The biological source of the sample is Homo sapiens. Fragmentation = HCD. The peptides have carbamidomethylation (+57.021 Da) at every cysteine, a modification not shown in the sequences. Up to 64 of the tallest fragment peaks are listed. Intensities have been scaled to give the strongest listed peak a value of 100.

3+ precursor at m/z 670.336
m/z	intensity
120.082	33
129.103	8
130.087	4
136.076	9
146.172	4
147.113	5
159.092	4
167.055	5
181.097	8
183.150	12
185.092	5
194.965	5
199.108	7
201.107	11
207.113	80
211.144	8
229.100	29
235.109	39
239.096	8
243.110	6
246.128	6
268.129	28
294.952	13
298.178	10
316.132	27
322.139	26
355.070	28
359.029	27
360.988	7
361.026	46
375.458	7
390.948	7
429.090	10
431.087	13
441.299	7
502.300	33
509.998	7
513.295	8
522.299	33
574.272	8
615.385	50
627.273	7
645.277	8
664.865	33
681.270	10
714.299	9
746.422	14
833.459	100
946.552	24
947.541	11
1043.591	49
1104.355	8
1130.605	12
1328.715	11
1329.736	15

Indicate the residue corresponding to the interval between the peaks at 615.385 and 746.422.
The distance between the peaks is 131.037, which fits the residue mass of methionine (M), 131.040.

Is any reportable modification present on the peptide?
No modification to report.

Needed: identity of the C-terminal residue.
K, that is, lysine.

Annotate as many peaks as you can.
147.113 → y1 +K
502.300 → y4 +NQI
615.385 → y5 +I
746.422 → y6 +M
833.459 → y7 +S
946.552 → y8 +L
1043.591 → y9 +P
522.299 → y9++
1130.605 → y10 +S
1328.715 → y12 +PT
664.865 → y12++
235.109 → b2 +SF
322.139 → b3 +S
681.270 → b6 +PMM
129.103 → y1-H2O
130.087 → y1-NH3
513.295 → y9-H2O++
207.113 → a2
181.097 → internal PT-H2O
183.150 → internal PL-CO
185.092 → internal SP
199.108 → internal PT
201.107 → internal PM-CO
211.144 → internal PL
229.100 → internal PM
243.110 → internal NQ
298.178 → internal SPL
316.132 → internal SPM
645.277 → internal PMMPTS
120.082 → immonium F

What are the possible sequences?
SFSPMMPTSPLSMINQIK (prob. 0.99)

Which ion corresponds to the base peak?
m/z: 833.459 | Ion: y7 | Description: the last 7 residues (SMINQIK), charge 1+

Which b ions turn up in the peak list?
b2, b3 and b6.

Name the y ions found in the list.
y1, y4, y5, y6, y7, y8, y9, y10 and y12.